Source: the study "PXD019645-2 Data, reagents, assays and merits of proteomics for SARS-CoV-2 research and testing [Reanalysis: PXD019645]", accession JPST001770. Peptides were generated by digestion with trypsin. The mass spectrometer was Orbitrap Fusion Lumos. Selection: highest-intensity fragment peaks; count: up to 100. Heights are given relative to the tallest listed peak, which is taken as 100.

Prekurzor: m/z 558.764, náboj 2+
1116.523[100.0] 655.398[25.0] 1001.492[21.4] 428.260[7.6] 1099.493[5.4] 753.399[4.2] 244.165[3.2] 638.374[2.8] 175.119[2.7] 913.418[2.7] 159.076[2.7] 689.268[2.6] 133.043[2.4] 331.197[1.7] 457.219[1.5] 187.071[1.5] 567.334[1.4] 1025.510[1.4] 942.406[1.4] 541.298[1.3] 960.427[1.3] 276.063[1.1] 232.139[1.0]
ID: DAC(+57.02)DARPVGR (99%)
Molecular formula: C43H73N17O16S; Intensity explained: 91%; Backbone bonds with an ion: 6 of 9; Order not fixed by the main ion series: C3-D4, A5-R6, P7-V8
Matched peaks:
133.043,immonium C(cam)
159.076,a2
175.119,y1
187.071,b2
232.139,y2
428.260,y4
457.219,y8-NH3^2
567.334,y5-NH3
638.374,y6-NH3
655.398,y6
689.268,b6
753.399,y7-NH3
942.406,b9
1001.492,y9
1116.523,precursor